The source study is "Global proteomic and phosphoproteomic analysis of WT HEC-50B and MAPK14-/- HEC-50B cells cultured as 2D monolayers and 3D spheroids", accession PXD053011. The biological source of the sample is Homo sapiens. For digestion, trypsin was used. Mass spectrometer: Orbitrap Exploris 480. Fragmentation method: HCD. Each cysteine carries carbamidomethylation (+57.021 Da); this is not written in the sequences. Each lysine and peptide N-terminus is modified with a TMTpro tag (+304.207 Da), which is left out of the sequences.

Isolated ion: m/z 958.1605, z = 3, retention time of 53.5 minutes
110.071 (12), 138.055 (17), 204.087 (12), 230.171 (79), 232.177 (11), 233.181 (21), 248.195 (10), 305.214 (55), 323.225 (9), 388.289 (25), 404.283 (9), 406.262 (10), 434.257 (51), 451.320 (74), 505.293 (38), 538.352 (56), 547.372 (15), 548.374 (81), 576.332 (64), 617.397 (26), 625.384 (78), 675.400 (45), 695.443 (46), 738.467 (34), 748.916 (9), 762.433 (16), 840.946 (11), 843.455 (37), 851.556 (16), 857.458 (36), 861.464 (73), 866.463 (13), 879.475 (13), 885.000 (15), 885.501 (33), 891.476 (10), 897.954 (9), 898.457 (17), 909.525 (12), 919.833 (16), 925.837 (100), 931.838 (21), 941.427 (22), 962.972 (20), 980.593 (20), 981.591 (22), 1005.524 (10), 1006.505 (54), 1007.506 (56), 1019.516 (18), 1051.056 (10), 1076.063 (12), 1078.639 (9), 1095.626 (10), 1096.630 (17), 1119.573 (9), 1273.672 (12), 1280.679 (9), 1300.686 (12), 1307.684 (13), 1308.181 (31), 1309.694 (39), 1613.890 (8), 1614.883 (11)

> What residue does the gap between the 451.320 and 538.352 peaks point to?
Spacing 87.032 -> serine (S), residue mass 87.032.

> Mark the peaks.
y3 = 625.384, y1 = 451.320, b3 = 576.332, y2 = 538.352, b7 M+1 = 1007.506, intact tag = 305.214, b7 = 1006.505, b1 = 434.257, b4 = 675.400, b2 = 505.293, y4 = 738.467, y6 M+1 = 981.591, y6 = 980.593, b12-H3PO4++ M+1 = 898.457, y5 = 851.556, b5 = 762.433, y11-H3PO4++ = 885.000, a1 = 406.262, y7 = 1095.626, b6 = 891.476, b12-H3PO4++ = 897.954

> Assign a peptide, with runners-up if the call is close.
EAAVSEDGKS[+79.9663]DDELLSSK
Assignment confidence: firm, 99%